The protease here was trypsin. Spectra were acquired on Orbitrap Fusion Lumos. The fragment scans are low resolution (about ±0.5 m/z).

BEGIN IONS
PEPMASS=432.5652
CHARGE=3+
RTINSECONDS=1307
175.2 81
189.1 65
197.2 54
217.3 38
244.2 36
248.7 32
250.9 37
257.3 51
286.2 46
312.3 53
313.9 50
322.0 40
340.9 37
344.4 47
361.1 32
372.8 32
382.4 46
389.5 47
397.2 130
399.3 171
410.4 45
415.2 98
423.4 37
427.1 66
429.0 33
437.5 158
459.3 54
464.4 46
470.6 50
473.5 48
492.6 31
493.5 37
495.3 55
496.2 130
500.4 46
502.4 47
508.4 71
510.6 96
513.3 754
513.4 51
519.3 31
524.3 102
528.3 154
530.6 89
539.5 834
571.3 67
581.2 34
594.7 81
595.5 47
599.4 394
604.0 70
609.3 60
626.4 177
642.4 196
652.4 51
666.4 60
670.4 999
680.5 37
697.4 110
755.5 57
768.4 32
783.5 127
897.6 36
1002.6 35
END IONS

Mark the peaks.
y1 175.2
y2 312.3
y3 399.3
y4 513.3
y5 626.4
y5^2 313.9
y6 697.4
y7 768.4
b2 286.2
b3 415.2
b4 528.3
b5 599.4
b6 670.4
b7 783.5
b8 897.6
y4-H2O 495.3
y4-NH3 496.2
b3-H2O 397.2
b6-H2O 652.4
a6 642.4

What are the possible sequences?
* EREIAAINSHR, probability 99%

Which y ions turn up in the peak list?
y1, y2, y3, y4, y5, y6 and y7.

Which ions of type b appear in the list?
b2, b3, b4, b5, b6, b7 and b8.

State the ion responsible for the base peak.
Peak m/z 670.4 -> b6: the first 6 residues (EREIAA), charge 1+.

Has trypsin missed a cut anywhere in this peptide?
missed=1; after R2.